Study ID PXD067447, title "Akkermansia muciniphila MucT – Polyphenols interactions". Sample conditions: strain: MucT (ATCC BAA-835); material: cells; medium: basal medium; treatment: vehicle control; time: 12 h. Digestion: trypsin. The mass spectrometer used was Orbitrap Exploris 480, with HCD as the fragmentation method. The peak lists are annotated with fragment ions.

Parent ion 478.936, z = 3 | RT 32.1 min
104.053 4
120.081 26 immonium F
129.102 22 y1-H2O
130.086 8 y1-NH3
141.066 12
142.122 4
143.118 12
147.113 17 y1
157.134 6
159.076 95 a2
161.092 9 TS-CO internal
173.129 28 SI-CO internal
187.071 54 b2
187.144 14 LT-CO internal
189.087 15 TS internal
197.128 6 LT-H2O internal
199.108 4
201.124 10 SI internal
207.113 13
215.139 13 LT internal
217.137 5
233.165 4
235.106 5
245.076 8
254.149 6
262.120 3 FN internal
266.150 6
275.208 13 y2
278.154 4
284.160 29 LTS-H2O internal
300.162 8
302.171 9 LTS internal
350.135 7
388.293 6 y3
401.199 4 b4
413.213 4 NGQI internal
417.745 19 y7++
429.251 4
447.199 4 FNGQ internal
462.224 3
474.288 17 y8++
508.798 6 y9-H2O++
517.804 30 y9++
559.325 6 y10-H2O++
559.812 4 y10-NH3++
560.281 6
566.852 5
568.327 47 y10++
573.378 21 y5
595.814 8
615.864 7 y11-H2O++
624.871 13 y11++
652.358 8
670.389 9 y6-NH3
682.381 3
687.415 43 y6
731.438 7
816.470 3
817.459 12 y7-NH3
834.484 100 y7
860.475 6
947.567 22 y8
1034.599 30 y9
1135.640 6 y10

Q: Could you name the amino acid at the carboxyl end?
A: K (lysine).

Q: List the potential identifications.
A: DALTSIFNGQIKK
P(correct): 99%

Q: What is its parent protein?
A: Glutamine amidotransferase class-II (Amuc_0458, B2UNI4), residues 77 to 89.

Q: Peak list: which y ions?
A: y1, y2, y3, y5, y6, y7, y8, y9, y10 and y11.

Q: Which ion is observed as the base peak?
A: m/z 834.484 is y7: the last 7 residues (FNGQIKK), charge 1+.

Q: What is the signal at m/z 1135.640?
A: m/z 1135.640 is y10: the last 10 residues (TSIFNGQIKK), charge 1+.